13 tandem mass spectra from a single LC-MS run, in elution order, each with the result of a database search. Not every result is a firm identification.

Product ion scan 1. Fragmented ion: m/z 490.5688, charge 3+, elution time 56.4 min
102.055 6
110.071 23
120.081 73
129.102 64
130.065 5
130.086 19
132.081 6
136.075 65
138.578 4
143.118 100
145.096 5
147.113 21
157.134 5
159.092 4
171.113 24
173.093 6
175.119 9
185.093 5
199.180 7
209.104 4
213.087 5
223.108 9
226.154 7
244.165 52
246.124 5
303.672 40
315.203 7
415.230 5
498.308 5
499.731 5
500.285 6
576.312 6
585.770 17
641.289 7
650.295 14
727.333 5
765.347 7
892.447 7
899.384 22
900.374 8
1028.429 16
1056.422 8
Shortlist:
* GLETAVGDEGGFAPK + a sodium ion in place of a proton (+21.982 Da) (site open)	0.90
Protein: Enolase (eno, Q8DTS9); Position in protein: 197-211; Taxon: Streptococcus mutans; Measured neutral mass: 1468.685 Da
Fragment ions:
| m/z | ion |
|---|---|
| 147.113 | y1 |
| 244.165 | y2 |
| 315.203 | y3 |
| 576.312 | y6 |
| 727.333 | y7 |
| 899.384 | y9 |
| 499.731 | y10++ |
| 585.770 | y12++ |
| 650.295 | y13++ |
| 171.113 | b2 |
| 129.102 | y1-H2O |
| 130.086 | y1-NH3 |
| 226.154 | y2-H2O |
| 641.289 | y13-H2O++ |
| 143.118 | a2 |
| 145.096 | int(TA-CO) |
| 173.093 | int(TA) |
| 102.055 | E immonium |
| 120.081 | F immonium |

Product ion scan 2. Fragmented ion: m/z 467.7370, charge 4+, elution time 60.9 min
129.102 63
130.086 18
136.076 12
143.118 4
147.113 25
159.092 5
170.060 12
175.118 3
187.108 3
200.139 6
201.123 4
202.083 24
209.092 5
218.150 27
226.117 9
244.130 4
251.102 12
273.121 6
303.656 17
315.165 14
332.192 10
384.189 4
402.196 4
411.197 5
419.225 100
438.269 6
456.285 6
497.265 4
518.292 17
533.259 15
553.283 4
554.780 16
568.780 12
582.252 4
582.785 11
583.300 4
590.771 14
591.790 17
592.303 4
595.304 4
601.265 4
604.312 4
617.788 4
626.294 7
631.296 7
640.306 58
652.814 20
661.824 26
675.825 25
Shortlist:
* VDKIVLNMGVGDAVSNAK and a calcium ion in place of two protons (+37.947 Da), position not fixed by the fragments	0.40
Measured neutral mass: 1866.919 Da
Fragment ions:
| m/z | ion |
|---|---|
| 147.113 | y1 |
| 218.150 | y2 |
| 332.192 | y3 |
| 419.225 | y4 |
| 518.292 | y5 |
| 582.785 | b11++ |
| 640.306 | b12++ |
| 675.825 | b13++ |
| 129.102 | y1-H2O |
| 130.086 | y1-NH3 |
| 200.139 | y2-H2O |
| 201.123 | y2-NH3 |
| 315.165 | y3-NH3 |
| 402.196 | y4-NH3 |
| 631.296 | b12-H2O++ |
| 187.108 | int(VS) |
| 202.083 | int(SN) |
| 273.121 | int(SNA) |

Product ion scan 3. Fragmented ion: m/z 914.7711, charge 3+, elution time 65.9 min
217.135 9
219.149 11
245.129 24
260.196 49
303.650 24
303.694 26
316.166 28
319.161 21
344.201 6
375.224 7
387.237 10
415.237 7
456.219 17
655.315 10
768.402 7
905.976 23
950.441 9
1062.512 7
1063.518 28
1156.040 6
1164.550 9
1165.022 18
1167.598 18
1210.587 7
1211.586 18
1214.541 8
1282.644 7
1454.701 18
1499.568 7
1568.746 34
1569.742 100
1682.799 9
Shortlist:
* APFVGTGMEYQAAHDSGAAIIAQHN[Deamidated]GK	0.85
Precursor error: +1.7 ppm; Bond coverage: 8 of 26; Protein: DNA-directed RNA polymerase subunit beta (rpoB, Q8DS46); Position in protein: 659-685; Taxon: Streptococcus mutans; Measured neutral mass: 2741.291 Da
Fragment ions:
| m/z | ion |
|---|---|
| 319.161 | y3 |
| 456.219 | y4 |
| 655.315 | y6 |
| 768.402 | y7 |
| 1167.598 | y12 |
| 1282.644 | y13 |
| 1164.550 | y23++ |
| 316.166 | b3 |
| 415.237 | b4 |
| 1156.040 | y23-NH3++ |
| 387.237 | a4 |

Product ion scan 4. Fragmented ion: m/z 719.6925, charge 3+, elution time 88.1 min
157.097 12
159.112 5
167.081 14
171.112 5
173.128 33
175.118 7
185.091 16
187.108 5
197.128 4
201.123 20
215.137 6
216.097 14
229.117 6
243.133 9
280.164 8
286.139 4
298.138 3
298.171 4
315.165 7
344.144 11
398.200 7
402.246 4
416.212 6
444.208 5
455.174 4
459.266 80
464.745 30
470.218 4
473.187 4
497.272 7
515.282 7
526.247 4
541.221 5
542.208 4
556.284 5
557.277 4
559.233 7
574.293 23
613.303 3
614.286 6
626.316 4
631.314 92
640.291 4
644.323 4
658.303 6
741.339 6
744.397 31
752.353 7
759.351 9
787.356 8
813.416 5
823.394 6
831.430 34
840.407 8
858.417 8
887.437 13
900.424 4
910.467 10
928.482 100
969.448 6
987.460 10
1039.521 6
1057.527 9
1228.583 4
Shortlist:
* SISQVEDVELEPSLGN[Deamidated]GGLGR	0.99
Precursor error: -1.9 ppm; Bond coverage: 16 of 20; Protein: Alpha-1,4 glucan phosphorylase (glgP, A0AAX1K2T9); Position in protein: 88-108; Taxon: Streptococcus mutans; Measured neutral mass: 2156.056 Da
Fragment ions:
| m/z | ion |
|---|---|
| 175.118 | y1 |
| 402.246 | y4 |
| 459.266 | y5 |
| 574.293 | y6 |
| 631.314 | y7 |
| 744.397 | y8 |
| 831.430 | y9 |
| 928.482 | y10 |
| 464.745 | y10++ |
| 1057.527 | y11 |
| 201.123 | b2 |
| 416.212 | b4 |
| 515.282 | b5 |
| 644.323 | b6 |
| 759.351 | b7 |
| 858.417 | b8 |
| 987.460 | b9 |
| 614.286 | y7-NH3 |
| 813.416 | y9-H2O |
| 910.467 | y10-H2O |
| 1039.521 | y11-H2O |
| 398.200 | b4-H2O |
| 497.272 | b5-H2O |
| 626.316 | b6-H2O |
| 741.339 | b7-H2O |
| 840.407 | b8-H2O |
| 969.448 | b9-H2O |
| 173.128 | a2 |
| 157.097 | int(PS-CO) |
| 167.081 | int(PS-H2O) |
| 171.112 | int(LG) |
| 185.091 | int(PS) |
| 215.137 | int(EL-CO) |
| 216.097 | int(SQ) |
| 229.117 | int(VE) |
| 243.133 | int(EL) |
| 286.139 | int(LGN[Deamidated]) |
| 315.165 | int(SQV) |
| 344.144 | int(VED) |
| 444.208 | int(SQVE) |
| 473.187 | int(EDVE) |

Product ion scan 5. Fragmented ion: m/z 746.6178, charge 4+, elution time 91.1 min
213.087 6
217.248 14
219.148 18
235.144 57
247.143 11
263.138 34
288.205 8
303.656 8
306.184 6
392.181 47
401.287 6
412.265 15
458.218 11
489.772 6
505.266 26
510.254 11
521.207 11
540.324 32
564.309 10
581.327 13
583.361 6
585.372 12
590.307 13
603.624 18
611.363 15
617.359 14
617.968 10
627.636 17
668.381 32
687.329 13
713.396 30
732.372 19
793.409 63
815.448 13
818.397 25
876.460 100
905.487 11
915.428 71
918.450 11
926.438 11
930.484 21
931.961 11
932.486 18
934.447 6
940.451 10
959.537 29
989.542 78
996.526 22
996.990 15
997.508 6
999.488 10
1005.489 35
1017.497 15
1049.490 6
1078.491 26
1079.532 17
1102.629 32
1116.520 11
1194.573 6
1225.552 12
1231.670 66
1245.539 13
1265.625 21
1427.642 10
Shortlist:
* RALAQAGFDSVQVVEAQAVPDPDFSTVK + a calcium ion in place of two protons (+37.947 Da) (site open)	0.40
Measured neutral mass: 2982.442 Da
Fragment ions:
| m/z | ion |
|---|---|
| 581.327 | y5 |
| 793.409 | y7 |
| 1005.489 | y9 |
| 934.447 | y17++ |
| 412.265 | b4 |
| 540.324 | b5 |
| 611.363 | b6 |
| 306.184 | b6++ |
| 668.381 | b7 |
| 815.448 | b8 |
| 930.484 | b9 |
| 1017.497 | b10 |
| 940.451 | b18++ |
| 564.309 | y5-NH3 |
| 999.488 | b10-H2O |

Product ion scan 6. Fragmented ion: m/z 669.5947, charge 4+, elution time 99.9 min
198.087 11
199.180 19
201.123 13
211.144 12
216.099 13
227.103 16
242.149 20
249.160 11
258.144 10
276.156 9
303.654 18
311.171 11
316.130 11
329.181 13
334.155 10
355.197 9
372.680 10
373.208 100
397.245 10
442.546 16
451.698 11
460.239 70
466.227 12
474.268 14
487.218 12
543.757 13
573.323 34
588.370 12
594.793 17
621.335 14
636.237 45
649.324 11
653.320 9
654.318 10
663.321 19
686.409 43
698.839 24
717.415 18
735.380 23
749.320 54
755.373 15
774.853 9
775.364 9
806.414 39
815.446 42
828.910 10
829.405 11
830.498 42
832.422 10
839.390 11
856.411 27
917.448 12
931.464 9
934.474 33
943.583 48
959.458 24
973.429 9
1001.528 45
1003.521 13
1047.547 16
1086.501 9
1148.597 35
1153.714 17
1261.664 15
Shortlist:
* QSLINN[Deamidated]GGGHLNHALFWELLSPEK	0.65
* QSLINNGGGHLN[Deamidated]HALFWELLSPEK	0.20
* QSLIN[Deamidated]NGGGHLNHALFWELLSPEK	0.10
The peaks do not settle the modification site.
Protein: Superoxide dismutase [Mn/Fe] (sodA, P09738); Position in protein: 69-92; Taxon: Streptococcus mutans; Measured neutral mass: 2674.350 Da
Fragment ions, assuming the first:
| m/z | ion |
|---|---|
| 276.156 | y2 |
| 373.208 | y3 |
| 460.239 | y4 |
| 573.323 | y5 |
| 686.409 | y6 |
| 815.446 | y7 |
| 1001.528 | y8 |
| 1148.597 | y9 |
| 1261.664 | y10 |
| 216.099 | b2 |
| 329.181 | b3 |
| 258.144 | y2-H2O |
| 355.197 | y3-H2O |
| 198.087 | b2-H2O |
| 311.171 | b3-H2O |
| 653.320 | b6-H2O |
| 594.793 | b12-H2O++ |
| 663.321 | b13-H2O++ |
| 698.839 | b14-H2O++ |
| 755.373 | b15-H2O++ |
| 828.910 | b16-H2O++ |
| 829.405 | b16-NH3++ |
| 201.123 | int(SL) |
| 227.103 | int(PE) |
| 316.130 | int(WE) |
| 334.155 | int(FW) |

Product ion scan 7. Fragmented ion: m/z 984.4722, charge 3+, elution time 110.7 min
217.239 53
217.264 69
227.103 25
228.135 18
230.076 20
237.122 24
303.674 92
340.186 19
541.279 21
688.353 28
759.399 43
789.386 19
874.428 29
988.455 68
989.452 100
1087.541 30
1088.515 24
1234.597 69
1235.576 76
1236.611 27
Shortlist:
* NDPELGKYWASLGDGIFVN[Deamidated]DAFGTAHR	0.75
* NDPELGKYWASLGDGIFVNDAFGTAHR with an M+1 precursor	0.05
The extra dalton could be deamidation or an isotope peak.
Protein: Phosphoglycerate kinase (pgk, Q8DVV2); Position in protein: 131-157; Taxon: Streptococcus mutans; Measured neutral mass: 2950.395 Da
Fragment ions, assuming the first:
| m/z | ion |
|---|---|
| 541.279 | y5 |
| 688.353 | y6 |
| 759.399 | y7 |
| 874.428 | y8 |
| 989.452 | y9 |
| 1088.515 | y10 |
| 1235.576 | y11 |
| 789.386 | y15++ |
| 230.076 | b2 |
| 1234.597 | b23++ |
| 227.103 | int(PE) |
| 340.186 | int(PEL) |

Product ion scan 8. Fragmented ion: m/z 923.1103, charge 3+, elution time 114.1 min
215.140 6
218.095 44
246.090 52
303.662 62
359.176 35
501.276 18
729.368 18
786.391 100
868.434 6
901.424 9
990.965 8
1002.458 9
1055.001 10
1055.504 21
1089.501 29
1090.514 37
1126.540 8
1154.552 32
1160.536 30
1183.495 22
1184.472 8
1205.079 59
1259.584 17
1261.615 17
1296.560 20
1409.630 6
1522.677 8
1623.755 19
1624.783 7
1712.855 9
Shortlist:
* NMITGAAQMDGAILVVASTDGPMPQTR and a sodium ion in place of a proton (+21.982 Da), position not fixed by the fragments	0.90
Protein: Elongation factor Tu (tuf, P72483); Position in protein: 94-120; Taxon: Streptococcus mutans; Measured neutral mass: 2766.309 Da
Fragment ions:
| m/z | ion |
|---|---|
| 501.276 | y4 |
| 729.368 | y6 |
| 786.391 | y7 |
| 901.424 | y8 |
| 1002.458 | y9 |
| 1089.501 | y10 |
| 1160.536 | y11 |
| 1259.584 | y12 |
| 990.965 | y19++ |
| 1055.001 | y20++ |
| 1090.514 | y21++ |
| 1154.552 | y23++ |
| 1205.079 | y24++ |
| 1261.615 | y25++ |
| 246.090 | b2 |
| 359.176 | b3 |
| 1183.495 | b12 |
| 1296.560 | b13 |
| 1409.630 | b14 |
| 218.095 | a2 |
| 215.140 | int(IT) |
| 1055.504 | y20++ isotope |

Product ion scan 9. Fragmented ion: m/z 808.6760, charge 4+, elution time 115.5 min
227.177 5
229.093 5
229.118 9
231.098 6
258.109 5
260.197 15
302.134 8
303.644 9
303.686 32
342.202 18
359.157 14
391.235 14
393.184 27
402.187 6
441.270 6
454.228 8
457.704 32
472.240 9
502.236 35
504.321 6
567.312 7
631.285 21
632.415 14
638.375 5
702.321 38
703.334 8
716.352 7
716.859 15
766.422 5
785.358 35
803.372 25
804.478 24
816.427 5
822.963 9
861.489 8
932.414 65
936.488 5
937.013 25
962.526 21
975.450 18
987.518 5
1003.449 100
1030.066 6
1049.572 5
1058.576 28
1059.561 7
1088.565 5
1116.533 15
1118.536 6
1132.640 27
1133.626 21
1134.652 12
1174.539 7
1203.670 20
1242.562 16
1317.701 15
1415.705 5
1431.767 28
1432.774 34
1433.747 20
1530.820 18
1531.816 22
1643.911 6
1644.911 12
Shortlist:
* RMVDEATEALGSVDILVN[Deamidated]NAGITNDKLMLK	0.35
* RMVDEATEALGSVDILVNNAGITNDKLMLK with an M+1 precursor	0.25
* RMVDEATEALGSVDILVNN[Deamidated]AGITNDKLMLK	0.15
Measured neutral mass: 3230.675 Da
Fragment ions, assuming the first:
| m/z | ion |
|---|---|
| 260.197 | y2 |
| 391.235 | y3 |
| 504.321 | y4 |
| 632.415 | y5 |
| 861.489 | y7 |
| 962.526 | y8 |
| 1132.640 | y10 |
| 1203.670 | y11 |
| 1317.701 | y12 |
| 1432.774 | y13 |
| 1531.816 | y14 |
| 766.422 | y14++ |
| 1644.911 | y15 |
| 822.963 | y15++ |
| 937.013 | y17++ |
| 1030.066 | y19++ |
| 1058.576 | y20++ |
| 502.236 | b4 |
| 631.285 | b5 |
| 702.321 | b6 |
| 803.372 | b7 |
| 402.187 | b7++ |
| 932.414 | b8 |
| 1003.449 | b9 |
| 1116.533 | b10 |
| 1415.705 | y13-NH3 |
| 1049.572 | y20-H2O++ |
| 785.358 | b7-H2O |
| 393.184 | b7-H2O++ |
| 457.704 | b8-H2O++ |
| 1242.562 | b12-H2O |
| 975.450 | a9 |
| 227.177 | int(IL) |
| 229.118 | int(DI) |
| 231.098 | int(TE) |
| 302.134 | int(EAT) |
| 342.202 | int(DIL) |
| 359.157 | int(GSVD) |
| 441.270 | int(VDIL) |

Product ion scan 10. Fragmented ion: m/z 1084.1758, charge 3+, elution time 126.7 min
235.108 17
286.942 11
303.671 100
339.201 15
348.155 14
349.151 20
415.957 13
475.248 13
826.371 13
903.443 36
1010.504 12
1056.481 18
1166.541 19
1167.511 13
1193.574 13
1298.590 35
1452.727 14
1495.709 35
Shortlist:
* SFNLGPEPEFFLFKMDEFGNPTTEVNDK with an M+1 precursor	0.55
Measured neutral mass: 3249.506 Da (M+1 peak)
Fragment ions:
| m/z | ion |
|---|---|
| 475.248 | y4 |
| 903.443 | y8 |
| 235.108 | b2 |
| 349.151 | b3 |
| 1056.481 | y10-H2O |

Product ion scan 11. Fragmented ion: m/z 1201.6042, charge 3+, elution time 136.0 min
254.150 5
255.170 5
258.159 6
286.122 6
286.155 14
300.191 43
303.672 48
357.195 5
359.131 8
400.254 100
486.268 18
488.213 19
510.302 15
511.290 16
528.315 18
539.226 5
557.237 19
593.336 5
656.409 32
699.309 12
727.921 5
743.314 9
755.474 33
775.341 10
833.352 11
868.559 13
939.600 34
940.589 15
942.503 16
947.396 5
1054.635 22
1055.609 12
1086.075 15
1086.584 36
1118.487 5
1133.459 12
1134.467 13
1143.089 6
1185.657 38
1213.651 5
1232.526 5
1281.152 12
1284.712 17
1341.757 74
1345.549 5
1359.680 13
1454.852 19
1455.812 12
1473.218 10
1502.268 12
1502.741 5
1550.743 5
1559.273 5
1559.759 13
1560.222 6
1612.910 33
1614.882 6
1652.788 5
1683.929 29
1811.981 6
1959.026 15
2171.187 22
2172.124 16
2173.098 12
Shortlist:
* TVVWN[Deamidated]GPMGVFENPDFQAGTIGVMDAIVKQPGVK	0.50
Measured neutral mass: 3601.791 Da
Fragment ions:
| m/z | ion |
|---|---|
| 400.254 | y4 |
| 528.315 | y5 |
| 656.409 | y6 |
| 755.474 | y7 |
| 868.559 | y8 |
| 939.600 | y9 |
| 1054.635 | y10 |
| 1185.657 | y11 |
| 593.336 | y11++ |
| 1284.712 | y12 |
| 1341.757 | y13 |
| 1454.852 | y14 |
| 727.921 | y14++ |
| 1612.910 | y16 |
| 1683.929 | y17 |
| 1811.981 | y18 |
| 2171.187 | y21 |
| 1086.075 | y21++ |
| 1143.089 | y22++ |
| 1281.152 | y24++ |
| 1559.273 | y30++ |
| 300.191 | b3 |
| 486.268 | b4 |
| 511.290 | y5-NH3 |
| 1550.743 | y30-NH3++ |
| 254.150 | int(PGV) |
| 258.159 | int(VW-CO) |
| 286.122 | int(GPM) |
| 286.155 | int(VW) |
| 488.213 | int(FENP) |
| 1086.584 | y21++ isotope |

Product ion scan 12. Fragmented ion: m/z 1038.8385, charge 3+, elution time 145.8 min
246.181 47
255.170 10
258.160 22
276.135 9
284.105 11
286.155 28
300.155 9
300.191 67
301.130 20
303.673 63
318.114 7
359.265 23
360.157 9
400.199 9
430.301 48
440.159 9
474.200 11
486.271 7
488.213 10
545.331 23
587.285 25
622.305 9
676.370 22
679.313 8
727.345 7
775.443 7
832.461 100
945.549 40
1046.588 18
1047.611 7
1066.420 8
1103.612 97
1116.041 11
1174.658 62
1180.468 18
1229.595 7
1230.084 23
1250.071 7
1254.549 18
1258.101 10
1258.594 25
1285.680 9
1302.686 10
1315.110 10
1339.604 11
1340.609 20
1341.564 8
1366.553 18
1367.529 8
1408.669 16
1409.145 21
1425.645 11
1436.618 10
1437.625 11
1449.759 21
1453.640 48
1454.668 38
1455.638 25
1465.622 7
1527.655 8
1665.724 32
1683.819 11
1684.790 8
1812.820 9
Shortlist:
* TVVWNGPMGVFENPDFQAGTIGVMDAIVK with a sodium ion in place of a proton (+21.982 Da) (unlocalised)	0.90
Protein: Phosphoglycerate kinase (pgk, Q8DVV2); Position in protein: 316-344; Taxon: Streptococcus mutans; Measured neutral mass: 3113.494 Da
Fragment ions:
| m/z | ion |
|---|---|
| 246.181 | y2 |
| 359.265 | y3 |
| 430.301 | y4 |
| 545.331 | y5 |
| 676.370 | y6 |
| 775.443 | y7 |
| 832.461 | y8 |
| 945.549 | y9 |
| 1046.588 | y10 |
| 1103.612 | y11 |
| 1174.658 | y12 |
| 1302.686 | y13 |
| 1449.759 | y14 |
| 1229.595 | y23++ |
| 1258.101 | y24++ |
| 1315.110 | y25++ |
| 300.191 | b3 |
| 486.271 | b4 |
| 1339.604 | b12 |
| 1453.640 | b13 |
| 1665.724 | b15 |
| 1812.820 | b16 |
| 1285.680 | y13-NH3 |
| 1436.618 | b13-NH3 |
| 258.160 | int(VW-CO) |
| 276.135 | int(FQ) |
| 286.155 | int(VW) |
| 300.155 | int(DAI) |
| 301.130 | int(WN) |
| 318.114 | int(MDA) |
| 360.157 | int(PDF) |
| 400.199 | int(VWN) |
| 474.200 | int(NPDF) |
| 488.213 | int(PDFQ) |
| 1258.594 | y24++ isotope |
| 1437.625 | b13-NH3 isotope |

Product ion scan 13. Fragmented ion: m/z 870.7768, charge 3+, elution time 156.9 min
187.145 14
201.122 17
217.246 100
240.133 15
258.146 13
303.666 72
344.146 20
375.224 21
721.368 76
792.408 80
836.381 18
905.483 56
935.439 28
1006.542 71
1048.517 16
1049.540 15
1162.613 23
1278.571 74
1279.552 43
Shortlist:
* SN[Deamidated]TGIYAQVIDDVAGVTLASASTLDK	0.60
* SNTGIYAQ[Deamidated]VIDDVAGVTLASASTLDK	0.25
The peaks do not settle the modification site.
Protein: Large ribosomal subunit protein uL18 (rplR, Q8DS29); Position in protein: 36-61; Taxon: Streptococcus mutans; Measured neutral mass: 2609.309 Da
Fragment ions, assuming the first:
| m/z | ion |
|---|---|
| 375.224 | y3 |
| 721.368 | y7 |
| 792.408 | y8 |
| 905.483 | y9 |
| 1006.542 | y10 |
| 1162.613 | y12 |
| 836.381 | b8 |
| 935.439 | b9 |
| 1048.517 | b10 |
| 1278.571 | b12 |
| 201.122 | int(VT) |

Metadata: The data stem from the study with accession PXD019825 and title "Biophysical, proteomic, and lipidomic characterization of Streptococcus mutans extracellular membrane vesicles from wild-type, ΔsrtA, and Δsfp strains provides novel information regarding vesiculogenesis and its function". The sample was prepared from Streptococcus mutans serotype C. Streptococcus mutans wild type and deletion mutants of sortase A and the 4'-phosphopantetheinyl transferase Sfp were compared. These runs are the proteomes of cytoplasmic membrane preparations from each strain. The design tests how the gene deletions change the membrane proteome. Experimental condition: material: cytoplasmic membrane; medium: Terleckyj defined medium; genotype: wild type. Enzymatic digestion was performed using trypsin. The instrument in this experiment was Q Exactive HF.